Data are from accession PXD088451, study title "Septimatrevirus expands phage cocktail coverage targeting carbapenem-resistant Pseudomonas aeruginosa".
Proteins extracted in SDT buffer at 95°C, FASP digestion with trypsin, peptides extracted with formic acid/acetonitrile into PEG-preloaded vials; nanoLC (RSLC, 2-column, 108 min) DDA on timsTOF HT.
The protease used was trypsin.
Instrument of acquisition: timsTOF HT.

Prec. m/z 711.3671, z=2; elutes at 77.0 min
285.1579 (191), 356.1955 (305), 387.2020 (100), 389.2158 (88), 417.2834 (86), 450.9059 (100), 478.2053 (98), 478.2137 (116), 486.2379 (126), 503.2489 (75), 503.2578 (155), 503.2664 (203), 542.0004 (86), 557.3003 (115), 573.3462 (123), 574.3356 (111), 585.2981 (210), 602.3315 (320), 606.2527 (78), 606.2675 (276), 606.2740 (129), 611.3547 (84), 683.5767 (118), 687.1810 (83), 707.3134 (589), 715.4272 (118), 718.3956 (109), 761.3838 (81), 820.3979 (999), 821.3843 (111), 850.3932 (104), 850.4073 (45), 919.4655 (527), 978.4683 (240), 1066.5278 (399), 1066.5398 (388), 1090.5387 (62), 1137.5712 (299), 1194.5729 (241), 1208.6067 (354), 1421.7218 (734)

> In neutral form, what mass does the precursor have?
1420.720 Da, obtained as 2 × (m/z − 1.00728).

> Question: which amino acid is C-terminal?
Arginine (R).

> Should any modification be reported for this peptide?
No, none.

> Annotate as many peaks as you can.
478.2053 is y4; 606.2675 is y5; 707.3134 is y6; 820.3979 is y7; 919.4655 is y8; 1066.5398 is y9; 1137.5712 is y10; 1208.6067 is y11; 285.1579 is b3; 356.1955 is b4; 503.2578 is b5; 602.3315 is b6; 715.4272 is b7; 486.2379 is b5-NH3; 585.2981 is b6-NH3; 574.3356 is a6; 1421.7218 is parent; 389.2158 is int(VAAF)

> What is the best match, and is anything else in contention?
NVAAFVLTQMDGR, 99%

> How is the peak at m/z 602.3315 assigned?
m/z 602.3315 represents b6, namely the first 6 residues (NVAAFV), charge 1+.

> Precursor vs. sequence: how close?
With a calculated m/z of 711.3639, the error comes to +4.5 ppm.

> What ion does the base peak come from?
The ion observed at m/z 820.3979 is y7. It represents the last 7 residues (LTQMDGR), charge 1+.